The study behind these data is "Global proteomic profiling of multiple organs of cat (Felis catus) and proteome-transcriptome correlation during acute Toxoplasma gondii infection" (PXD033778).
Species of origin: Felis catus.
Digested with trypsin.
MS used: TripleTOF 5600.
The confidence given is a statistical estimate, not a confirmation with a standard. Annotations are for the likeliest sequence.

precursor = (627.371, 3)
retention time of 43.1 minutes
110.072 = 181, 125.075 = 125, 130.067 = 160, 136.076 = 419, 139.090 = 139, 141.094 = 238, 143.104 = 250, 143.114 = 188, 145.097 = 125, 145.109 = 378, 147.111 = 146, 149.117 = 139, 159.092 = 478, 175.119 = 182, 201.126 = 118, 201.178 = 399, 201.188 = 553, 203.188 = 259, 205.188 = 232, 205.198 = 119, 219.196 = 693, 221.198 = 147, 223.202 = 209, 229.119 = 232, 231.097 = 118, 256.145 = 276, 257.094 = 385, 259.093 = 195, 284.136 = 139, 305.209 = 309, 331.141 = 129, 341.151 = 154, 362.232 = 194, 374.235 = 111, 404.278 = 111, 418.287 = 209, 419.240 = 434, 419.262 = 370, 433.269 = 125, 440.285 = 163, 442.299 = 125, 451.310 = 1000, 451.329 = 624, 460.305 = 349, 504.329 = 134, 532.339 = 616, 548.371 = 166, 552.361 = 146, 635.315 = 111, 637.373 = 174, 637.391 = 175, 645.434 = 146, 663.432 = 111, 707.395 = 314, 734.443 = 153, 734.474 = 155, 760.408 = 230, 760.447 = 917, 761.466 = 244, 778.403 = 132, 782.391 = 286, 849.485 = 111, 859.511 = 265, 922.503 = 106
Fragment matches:
- 159.092: imm(W)
- 305.209: cleaved tag
- 419.262: b1
- 451.310: y1
- 532.339: b2
- 637.391: y2
- 645.434: b3
- 734.443: y3
- 760.447: b4
- 859.511: b5
Suggested sequence: (itraq8)-NIIDVVSTPWK(itraq8) [99%]
PTMs: an iTRAQ 8-plex tag on the N-terminus and an iTRAQ 8-plex tag on K11
Theoretical neutral mass: 1879.1029 Da
Matched intensity: 27%
Backbone bonds with an ion: 8 of 10
From protein: VASt domain-containing protein (GRAMD1C, A0ABI7XIG8)
Species: Felis catus
Residues the ladder does not order: V6-T8